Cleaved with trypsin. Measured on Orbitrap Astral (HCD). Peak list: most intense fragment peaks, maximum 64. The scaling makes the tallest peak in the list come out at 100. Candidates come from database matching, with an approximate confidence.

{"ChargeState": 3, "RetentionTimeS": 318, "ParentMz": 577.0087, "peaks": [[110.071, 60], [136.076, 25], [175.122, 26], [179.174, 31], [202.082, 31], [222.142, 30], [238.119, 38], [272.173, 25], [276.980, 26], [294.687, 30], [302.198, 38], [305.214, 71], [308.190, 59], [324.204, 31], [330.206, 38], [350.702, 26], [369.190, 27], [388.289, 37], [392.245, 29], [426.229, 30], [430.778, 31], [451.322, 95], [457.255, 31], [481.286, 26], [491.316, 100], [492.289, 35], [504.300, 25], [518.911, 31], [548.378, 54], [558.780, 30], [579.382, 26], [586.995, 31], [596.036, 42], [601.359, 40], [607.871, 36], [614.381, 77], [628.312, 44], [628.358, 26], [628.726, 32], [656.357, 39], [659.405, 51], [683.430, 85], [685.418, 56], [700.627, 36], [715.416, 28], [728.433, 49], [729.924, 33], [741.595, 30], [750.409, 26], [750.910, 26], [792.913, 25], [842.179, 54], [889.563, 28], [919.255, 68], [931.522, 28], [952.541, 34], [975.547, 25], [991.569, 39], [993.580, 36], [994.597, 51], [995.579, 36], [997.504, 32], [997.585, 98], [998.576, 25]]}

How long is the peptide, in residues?
It has 11 residues.

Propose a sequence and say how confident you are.
#1 (tmtpro)-SVPASNAIAYK(tmtpro) - 0.99

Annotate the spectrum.
b2+ = 491.316, y1+ = 451.322, y2+ = 614.381, intact tag = 305.214, y3+ = 685.418, b4+ = 659.405, b5-H2O+ = 728.433, y6++ = 492.289, b1+ = 392.245, b7+ = 931.522, imm Y = 136.076

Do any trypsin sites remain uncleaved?
Missed cleavages: none.